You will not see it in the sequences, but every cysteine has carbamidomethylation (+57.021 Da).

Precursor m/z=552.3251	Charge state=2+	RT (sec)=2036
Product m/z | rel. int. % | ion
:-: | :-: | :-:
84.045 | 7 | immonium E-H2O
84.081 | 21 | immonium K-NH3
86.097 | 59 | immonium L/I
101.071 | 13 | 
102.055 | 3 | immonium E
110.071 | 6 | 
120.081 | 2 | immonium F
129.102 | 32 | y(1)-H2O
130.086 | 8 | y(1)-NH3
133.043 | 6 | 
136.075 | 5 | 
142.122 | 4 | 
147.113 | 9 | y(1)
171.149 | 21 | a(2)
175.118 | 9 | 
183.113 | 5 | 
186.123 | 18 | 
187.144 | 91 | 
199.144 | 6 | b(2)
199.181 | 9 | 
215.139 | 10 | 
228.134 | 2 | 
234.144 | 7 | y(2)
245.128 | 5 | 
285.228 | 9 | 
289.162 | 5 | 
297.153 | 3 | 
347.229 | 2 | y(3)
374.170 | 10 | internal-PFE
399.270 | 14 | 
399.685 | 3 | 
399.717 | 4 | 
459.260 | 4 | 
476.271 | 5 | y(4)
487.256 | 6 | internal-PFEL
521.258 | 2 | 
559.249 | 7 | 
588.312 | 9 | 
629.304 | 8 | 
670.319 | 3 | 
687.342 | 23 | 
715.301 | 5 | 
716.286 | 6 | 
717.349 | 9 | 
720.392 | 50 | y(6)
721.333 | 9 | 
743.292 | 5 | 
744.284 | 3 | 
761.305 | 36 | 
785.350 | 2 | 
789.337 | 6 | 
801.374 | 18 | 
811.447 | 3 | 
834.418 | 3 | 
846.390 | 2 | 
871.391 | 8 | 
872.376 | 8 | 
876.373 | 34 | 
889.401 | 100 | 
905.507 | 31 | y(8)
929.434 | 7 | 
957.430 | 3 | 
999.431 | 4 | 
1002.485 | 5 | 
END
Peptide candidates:
1. VVGKPFELSK | 99%
Monoisotopic mass: 1102.6386 Da; Precursor mass error: -2.7 ppm; Share of listed intensity explained: 33%; Bond coverage: 6 of 9; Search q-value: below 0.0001; Source protein: Rab GDP dissociation inhibitor (G4VC26); Location: 428-437; Protein's organism: Schistosoma mansoni; Precursor neutral mass: 1102.636 Da

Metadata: Biological source: Schistosoma mansoni. Sample conditions: material: esophageal fragment of adult worm; time: adult, 45 days after mouse infection. The protease used was trypsin. For these measurements the instrument was Q Exactive HF.